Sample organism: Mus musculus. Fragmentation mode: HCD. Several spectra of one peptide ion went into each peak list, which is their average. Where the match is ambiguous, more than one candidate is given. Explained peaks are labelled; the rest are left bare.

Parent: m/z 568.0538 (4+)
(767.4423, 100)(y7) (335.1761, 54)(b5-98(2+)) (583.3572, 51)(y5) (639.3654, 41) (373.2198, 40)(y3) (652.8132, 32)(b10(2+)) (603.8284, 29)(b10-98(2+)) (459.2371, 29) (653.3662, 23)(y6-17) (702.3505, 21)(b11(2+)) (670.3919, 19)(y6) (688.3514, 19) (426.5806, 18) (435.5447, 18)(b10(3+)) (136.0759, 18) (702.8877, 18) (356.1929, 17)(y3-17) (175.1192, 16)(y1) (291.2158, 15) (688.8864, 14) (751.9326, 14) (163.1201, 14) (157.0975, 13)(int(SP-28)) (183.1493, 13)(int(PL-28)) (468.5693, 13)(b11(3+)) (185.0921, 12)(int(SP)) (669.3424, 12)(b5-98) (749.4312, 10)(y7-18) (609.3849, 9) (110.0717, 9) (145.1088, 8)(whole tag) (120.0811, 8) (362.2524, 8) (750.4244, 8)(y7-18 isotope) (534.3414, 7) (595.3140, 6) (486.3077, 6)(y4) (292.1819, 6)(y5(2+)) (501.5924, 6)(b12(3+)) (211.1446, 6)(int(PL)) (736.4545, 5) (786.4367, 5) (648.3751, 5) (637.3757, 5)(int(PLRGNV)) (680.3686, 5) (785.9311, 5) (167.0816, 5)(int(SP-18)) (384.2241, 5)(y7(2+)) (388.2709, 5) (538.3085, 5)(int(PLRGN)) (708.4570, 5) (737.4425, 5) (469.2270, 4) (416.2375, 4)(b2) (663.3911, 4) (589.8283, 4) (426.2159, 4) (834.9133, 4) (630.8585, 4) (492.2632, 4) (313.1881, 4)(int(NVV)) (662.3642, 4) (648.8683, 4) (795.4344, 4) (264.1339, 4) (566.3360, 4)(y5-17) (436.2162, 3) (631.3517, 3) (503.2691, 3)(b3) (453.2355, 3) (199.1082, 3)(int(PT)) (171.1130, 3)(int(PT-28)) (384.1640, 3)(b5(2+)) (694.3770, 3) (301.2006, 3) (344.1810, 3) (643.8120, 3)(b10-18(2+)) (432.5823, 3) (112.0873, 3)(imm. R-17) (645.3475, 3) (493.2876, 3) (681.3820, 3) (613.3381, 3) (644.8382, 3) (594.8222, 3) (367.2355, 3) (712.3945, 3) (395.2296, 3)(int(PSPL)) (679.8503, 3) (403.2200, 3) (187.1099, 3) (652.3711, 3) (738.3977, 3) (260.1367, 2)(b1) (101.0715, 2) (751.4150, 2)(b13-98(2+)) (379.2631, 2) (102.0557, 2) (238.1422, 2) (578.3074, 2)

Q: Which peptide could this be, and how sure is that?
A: [+144.1021]-DRSPS[+79.9663]PLRGNVVPSPLPTR (confidence 95%)